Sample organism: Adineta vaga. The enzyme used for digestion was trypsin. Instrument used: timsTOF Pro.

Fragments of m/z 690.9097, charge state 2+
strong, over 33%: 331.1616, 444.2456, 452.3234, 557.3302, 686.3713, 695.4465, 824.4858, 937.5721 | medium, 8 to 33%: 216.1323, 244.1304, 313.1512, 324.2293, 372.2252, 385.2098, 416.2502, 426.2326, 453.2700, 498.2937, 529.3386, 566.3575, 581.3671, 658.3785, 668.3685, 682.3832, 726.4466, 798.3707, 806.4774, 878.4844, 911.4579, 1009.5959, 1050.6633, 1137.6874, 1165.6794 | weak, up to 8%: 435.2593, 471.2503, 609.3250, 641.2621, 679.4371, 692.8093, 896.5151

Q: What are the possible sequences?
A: SKDIIEPLLKPQ, probability 99%

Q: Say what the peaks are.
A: 244.1304 (y2), 372.2252 (y3), 695.4465 (y6), 824.4858 (y7), 937.5721 (y8), 1050.6633 (y9), 1165.6794 (y10), 216.1323 (b2), 331.1616 (b3), 444.2456 (b4), 557.3302 (b5), 686.3713 (b6), 896.5151 (b8), 1009.5959 (b9), 1137.6874 (b10), 581.3671 (y5-NH3), 806.4774 (y7-H2O), 313.1512 (b3-H2O), 426.2326 (b4-H2O), 668.3685 (b6-H2O), 416.2502 (a4), 529.3386 (a5), 658.3785 (a6), 324.2293 (PLL internal), 452.3234 (PLLK internal), 453.2700 (IIEP internal)

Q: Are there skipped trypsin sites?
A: Missed after K2; count 1.

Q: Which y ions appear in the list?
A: y2, y3, y6, y7, y8, y9 and y10.